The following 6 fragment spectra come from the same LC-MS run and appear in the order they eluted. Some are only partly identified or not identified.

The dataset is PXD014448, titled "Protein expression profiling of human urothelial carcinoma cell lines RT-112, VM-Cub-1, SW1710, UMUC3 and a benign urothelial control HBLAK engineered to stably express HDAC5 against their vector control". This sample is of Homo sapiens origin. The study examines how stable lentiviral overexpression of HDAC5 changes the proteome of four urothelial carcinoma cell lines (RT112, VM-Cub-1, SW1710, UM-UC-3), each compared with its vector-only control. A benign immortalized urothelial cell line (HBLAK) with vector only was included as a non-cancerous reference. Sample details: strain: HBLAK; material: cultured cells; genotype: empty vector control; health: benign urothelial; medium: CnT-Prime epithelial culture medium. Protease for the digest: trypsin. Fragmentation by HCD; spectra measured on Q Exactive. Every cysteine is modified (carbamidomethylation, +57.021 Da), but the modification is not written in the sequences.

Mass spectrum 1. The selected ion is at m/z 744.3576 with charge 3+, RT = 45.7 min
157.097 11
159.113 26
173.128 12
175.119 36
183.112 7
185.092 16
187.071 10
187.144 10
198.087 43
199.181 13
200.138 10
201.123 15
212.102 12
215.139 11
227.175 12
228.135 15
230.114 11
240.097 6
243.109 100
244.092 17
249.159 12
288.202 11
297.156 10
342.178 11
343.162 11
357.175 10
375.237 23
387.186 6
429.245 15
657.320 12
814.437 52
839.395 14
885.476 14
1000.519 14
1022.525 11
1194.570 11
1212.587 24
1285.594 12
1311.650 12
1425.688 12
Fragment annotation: {"y1 +R": 175.119, "y12": 1311.650, "b14": 1425.688, "b2-H2O": 198.087}
Interpretation: QSGAVLYNSFGIMGKASDTER
Conf.: very low, 30%
Close rivals: SLETAGDCKAAEESERPKPR, very low, 10%
Another sequence also explains some of the peaks.

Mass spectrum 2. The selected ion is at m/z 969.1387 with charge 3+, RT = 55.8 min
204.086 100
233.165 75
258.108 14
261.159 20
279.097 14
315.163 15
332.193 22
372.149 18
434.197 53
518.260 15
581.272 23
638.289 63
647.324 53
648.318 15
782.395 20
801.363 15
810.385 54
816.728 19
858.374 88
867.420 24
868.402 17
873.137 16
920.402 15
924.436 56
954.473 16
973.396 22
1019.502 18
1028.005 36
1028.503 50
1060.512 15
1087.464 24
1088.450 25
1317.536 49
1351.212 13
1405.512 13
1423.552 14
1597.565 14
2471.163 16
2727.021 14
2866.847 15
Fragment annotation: no assignments
Interpretation: no peptide assigned

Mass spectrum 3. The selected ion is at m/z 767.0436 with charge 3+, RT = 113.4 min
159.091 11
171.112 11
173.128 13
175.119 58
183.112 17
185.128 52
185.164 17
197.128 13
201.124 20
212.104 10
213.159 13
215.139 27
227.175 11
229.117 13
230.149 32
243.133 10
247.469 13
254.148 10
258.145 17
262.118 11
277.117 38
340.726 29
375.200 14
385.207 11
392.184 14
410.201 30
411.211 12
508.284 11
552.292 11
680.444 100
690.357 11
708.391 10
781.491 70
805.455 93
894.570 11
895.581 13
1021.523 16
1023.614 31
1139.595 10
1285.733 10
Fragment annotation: no assignments
Interpretation: no confident match

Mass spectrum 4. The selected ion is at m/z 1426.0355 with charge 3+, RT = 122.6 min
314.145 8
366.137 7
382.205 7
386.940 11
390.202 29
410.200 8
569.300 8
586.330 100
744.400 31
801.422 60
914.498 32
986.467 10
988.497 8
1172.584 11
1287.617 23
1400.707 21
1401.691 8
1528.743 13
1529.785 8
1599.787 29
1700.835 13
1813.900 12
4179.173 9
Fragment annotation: no assignments
Interpretation: no confident match

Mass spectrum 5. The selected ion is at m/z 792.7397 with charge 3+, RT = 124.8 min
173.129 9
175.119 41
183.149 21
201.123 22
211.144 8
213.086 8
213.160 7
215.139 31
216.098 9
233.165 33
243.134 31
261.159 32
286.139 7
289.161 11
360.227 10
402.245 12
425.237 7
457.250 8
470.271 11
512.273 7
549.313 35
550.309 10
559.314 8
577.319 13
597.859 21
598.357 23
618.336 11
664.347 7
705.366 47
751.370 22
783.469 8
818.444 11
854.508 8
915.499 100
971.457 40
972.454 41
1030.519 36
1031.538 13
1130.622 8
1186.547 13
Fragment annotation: {"y1 +R": 175.119, "y5": 618.336, "y6 +S": 705.366, "y7 +L": 818.444, "y8 +P": 915.499, "y9 +D": 1030.519, "b2 +EL": 243.134, "b4-H2O": 425.237, "b5-H2O": 512.273, "a2": 215.139, "int(LS-CO)": 173.129, "int(PL-CO)": 183.149, "int(LS)": 201.123, "int(PL)": 211.144, "int(DP)": 213.086}
Interpretation: ELLSSLTECLTVDPLSASVWR
Conf.: fairly high, 90%
Share of listed intensity explained: 49%
Bonds covered: 7 of 20

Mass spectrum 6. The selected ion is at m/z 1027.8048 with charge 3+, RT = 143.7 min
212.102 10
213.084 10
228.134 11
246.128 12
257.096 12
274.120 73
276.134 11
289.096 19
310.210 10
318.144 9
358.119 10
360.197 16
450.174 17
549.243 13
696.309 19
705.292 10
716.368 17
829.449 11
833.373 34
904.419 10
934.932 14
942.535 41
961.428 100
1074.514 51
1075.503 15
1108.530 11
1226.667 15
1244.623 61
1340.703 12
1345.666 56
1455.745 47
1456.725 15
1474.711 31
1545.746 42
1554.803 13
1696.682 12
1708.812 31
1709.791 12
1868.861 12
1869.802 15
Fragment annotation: no assignments
Interpretation: no peptide assigned
Seems to contain ions of: LCQSFQTFSICYAETGLLGAHFVCDR, 3+, precursor 1027.47. Ions: b2 274.120, y3 450.174, y4 549.243, y5 696.309, y6 833.373, y8 961.428, y9 1074.514, y11 1244.623, y12 1345.666, y13 1474.711, y14 1545.746, y15 1708.812